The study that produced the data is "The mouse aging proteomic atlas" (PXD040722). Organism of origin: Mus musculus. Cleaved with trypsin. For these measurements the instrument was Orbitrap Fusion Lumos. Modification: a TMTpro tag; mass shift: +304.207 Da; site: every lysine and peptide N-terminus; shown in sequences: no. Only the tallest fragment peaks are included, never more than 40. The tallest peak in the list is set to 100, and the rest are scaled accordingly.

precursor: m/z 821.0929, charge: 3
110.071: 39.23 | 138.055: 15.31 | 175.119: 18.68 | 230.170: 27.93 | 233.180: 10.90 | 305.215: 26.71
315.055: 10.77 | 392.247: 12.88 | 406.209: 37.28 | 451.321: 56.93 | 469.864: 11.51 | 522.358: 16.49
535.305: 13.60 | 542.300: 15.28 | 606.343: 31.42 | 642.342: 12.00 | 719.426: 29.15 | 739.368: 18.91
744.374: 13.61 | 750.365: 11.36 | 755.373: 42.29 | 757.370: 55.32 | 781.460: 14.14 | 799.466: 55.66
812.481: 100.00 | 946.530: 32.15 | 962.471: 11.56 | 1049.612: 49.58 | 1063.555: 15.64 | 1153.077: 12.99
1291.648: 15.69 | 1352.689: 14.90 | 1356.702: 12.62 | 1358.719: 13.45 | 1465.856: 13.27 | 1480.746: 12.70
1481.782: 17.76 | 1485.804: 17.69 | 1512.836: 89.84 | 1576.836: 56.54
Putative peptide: TEAITQDNGGSHFSW[+3.9949]AK, 90%
Modifications: oxidation to kynurenine on W15
Formula: C95[13C]14H167N25[15N]4O35
Theoretical neutral mass: 2460.2530 Da
Precursor error: +1.6 ppm
From protein: Probable D-lactate dehydrogenase, mitochondrial (Ldhd, Q7TNG8)
Observed mass: 2460.257 Da
Assigned peaks:
451.32 y1
799.47 y4
757.37 y11++
110.07 Imm-H
946.53 y5
606.34 b3
719.43 b4
305.22 intact tag
522.36 y2
1291.65 b10
1063.56 b7
542.30 y6++
781.46 y4-H2O
535.31 b2